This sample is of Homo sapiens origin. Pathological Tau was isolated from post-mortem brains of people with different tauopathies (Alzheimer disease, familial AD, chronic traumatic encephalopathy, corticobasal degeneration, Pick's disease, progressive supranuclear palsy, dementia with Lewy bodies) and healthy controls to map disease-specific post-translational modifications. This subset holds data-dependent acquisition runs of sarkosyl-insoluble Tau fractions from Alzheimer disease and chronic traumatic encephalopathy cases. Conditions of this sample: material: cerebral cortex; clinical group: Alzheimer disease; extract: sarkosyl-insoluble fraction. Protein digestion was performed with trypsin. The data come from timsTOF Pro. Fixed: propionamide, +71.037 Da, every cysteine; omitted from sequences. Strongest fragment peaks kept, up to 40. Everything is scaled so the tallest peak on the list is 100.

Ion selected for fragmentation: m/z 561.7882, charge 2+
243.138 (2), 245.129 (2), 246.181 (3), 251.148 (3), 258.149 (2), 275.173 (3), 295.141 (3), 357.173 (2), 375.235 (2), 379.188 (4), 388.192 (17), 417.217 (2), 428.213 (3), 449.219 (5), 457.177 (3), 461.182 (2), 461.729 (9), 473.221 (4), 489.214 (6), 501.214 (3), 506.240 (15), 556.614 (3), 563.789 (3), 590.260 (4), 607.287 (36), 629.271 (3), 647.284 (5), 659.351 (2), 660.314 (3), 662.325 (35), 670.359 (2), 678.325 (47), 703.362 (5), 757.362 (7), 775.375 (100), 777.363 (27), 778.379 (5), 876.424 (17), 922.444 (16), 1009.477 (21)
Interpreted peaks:
245.13 → int FP
275.17 → y2
295.14 → y5-H2O^2+
379.19 → y7-H2O^2+
388.19 → y7^2+
417.22 → int FPAT
449.22 → y3
461.18 → int TGCQ
461.73 → y8^2+
489.21 → y4-NH3
501.21 → int PATGC
506.24 → y4
590.26 → y5-NH3
607.29 → y5
629.27 → int PATGCQ
660.31 → y6-H2O
678.33 → y6
757.36 → y7-H2O
775.38 → y7
922.44 → y8
1009.48 → y9
Call: ISFPATGCQK (confident, 99%)
Chemical formula: C49H79N13O15S | Theoretical neutral mass: 1121.5539 Da | Precursor error: +7.0 ppm | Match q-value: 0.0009 | Specificity: one end was not made by the enzyme | Stretches of unproven order: Q9-K10